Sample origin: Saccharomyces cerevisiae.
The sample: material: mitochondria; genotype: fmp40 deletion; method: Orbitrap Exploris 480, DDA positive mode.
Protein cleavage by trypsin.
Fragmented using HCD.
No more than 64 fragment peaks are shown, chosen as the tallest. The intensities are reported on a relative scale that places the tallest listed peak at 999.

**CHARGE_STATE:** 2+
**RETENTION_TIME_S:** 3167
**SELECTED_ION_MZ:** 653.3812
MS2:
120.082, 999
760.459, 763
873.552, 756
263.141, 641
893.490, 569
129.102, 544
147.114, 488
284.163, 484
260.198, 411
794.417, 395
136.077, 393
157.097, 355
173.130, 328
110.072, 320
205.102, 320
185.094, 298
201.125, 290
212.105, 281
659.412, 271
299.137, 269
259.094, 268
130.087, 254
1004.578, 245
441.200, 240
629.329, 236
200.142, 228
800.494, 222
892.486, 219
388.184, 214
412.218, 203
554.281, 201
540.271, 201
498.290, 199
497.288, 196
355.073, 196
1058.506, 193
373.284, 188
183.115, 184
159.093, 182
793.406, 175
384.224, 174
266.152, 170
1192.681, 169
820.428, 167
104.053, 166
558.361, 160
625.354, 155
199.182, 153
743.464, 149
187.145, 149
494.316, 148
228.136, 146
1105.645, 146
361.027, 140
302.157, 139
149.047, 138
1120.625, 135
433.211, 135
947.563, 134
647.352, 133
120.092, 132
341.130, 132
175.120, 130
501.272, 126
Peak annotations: 147.114 y1+ | 260.198 y2+ | 373.284 y3+ | 558.361 y5+ | 659.412 y6+ | 760.459 y7+ | 873.552 y8+ | 1004.578 y9+ | 1105.645 y10+ | 1192.681 y11+ | 201.125 b2+ | 433.211 b4+ | 647.352 b6+ | 129.102 y1-H2O+ | 130.087 y1-NH3+ | 183.115 b2-H2O+ | 284.163 b3-H2O+ | 629.329 b6-H2O+ | 173.130 a2+ | 388.184 int TTNA | 104.053 imm(M)
Possible sequences:
1. LSTMLTTNAILK	99%
Precursor mass error: +8.0 ppm
Explained intensity: 39%
Source protein: Dynamin-like GTPase MGM1, mitochondrial (MGM1, P32266)
Location: 622-633
Taxon: Saccharomyces cerevisiae
Order not fixed by the main ion series: N8-A9